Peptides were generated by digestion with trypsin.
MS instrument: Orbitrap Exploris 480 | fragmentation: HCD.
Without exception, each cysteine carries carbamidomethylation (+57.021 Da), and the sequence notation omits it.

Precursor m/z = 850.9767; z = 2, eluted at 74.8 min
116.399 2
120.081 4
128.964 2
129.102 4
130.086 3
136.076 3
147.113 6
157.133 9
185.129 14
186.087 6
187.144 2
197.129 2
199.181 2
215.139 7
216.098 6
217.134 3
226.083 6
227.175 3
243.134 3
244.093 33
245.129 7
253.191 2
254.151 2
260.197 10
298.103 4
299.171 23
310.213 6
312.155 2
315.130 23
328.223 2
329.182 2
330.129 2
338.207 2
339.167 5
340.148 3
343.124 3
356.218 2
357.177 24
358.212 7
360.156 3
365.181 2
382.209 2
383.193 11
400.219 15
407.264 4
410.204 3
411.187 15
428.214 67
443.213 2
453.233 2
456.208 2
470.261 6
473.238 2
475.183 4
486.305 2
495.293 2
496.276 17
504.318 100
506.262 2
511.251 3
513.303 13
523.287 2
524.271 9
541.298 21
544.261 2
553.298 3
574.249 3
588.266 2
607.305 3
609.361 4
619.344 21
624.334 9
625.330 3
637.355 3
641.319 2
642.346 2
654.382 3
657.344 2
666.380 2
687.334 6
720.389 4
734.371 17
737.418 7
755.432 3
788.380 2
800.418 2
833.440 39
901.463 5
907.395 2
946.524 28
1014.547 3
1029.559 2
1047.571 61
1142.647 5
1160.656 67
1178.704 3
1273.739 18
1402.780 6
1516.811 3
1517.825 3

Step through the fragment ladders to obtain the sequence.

Precursor neutral mass is 1699.939 Da (m/z 850.9767, charge state 2+).

y ions in order from the C-terminus, measured from water plus a proton (19.018):
y1 147.113: +128.095 = K
y2 260.197: +113.084 = L/I
y3 407.264: +147.067 = F
y4 504.318: +97.054 = P
y5 619.344: +115.026 = D
y6 734.371: +115.027 = D
y7 833.440: +99.069 = V
y8 946.524: +113.084 = L/I
y9 1047.571: +101.047 = T
y10 1160.656: +113.085 = L/I
y11 1273.739: +113.083 = L/I
y12 1402.780: +129.041 = E
Final y -> MH+: 298.17 = a gap of unknown composition

b ladder, read from the N-terminal end, beginning with a proton (1.007):
b2 185.129: +184.122 = maybe A + L/I; order not shown
b3 299.171: +114.042 = N
b4 428.214: +129.043 = E
b5 541.298: +113.084 = L/I
b6 654.382: +113.084 = L/I
b7 755.432: +101.050 = T

From these steps alone: <184.122>NELLTLVDDPFLK. Leu and Ile weigh the same, so both are written L.

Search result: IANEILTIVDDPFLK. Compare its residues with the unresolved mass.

184.122: IA, 184.121 by calculation
Whole peptide: calculated 1699.940 Da, measured 1699.939.

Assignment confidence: 99%
Peak labels: 120.081 F immonium; 129.102 y1-H2O; 130.086 y1-NH3; 147.113 y1; 157.133 a2; 185.129 b2; 186.087 AN internal; 187.144 LT-CO internal; 197.129 LT-H2O internal; 199.181 IL-CO internal; 215.139 LT internal; 216.098 NE-CO internal; 217.134 PF-CO internal; 226.083 NE-H2O internal; 227.175 IL internal; 243.134 EI internal; 244.093 NE internal; 245.129 PF internal; 260.197 y2; 299.171 b3; 310.213 ILT-H2O internal; 315.130 ANE internal; 328.223 ILT internal; 330.129 VDD internal; 338.207 EIL-H2O internal; 339.167 NEI-H2O internal; 356.218 EIL internal; 357.177 NEI internal; 358.212 PFL internal; 360.156 DPF internal; 400.219 a4; 407.264 y3; 410.204 b4-H2O; 411.187 b4-NH3; 428.214 b4; 443.213 IVDD internal; 470.261 NEIL internal; 473.238 DPFL internal; 475.183 DDPF internal; 486.305 y4-H2O; 504.318 y4; 513.303 a5; 523.287 b5-H2O; 524.271 b5-NH3; 541.298 b5; 619.344 y5; 637.355 b6-NH3; 654.382 b6; 734.371 y6; 737.418 b7-H2O; 755.432 b7; 833.440 y7; 946.524 y8; 1029.559 y9-H2O; 1047.571 y9; 1142.647 y10-H2O; 1160.656 y10; 1273.739 y11; 1402.780 y12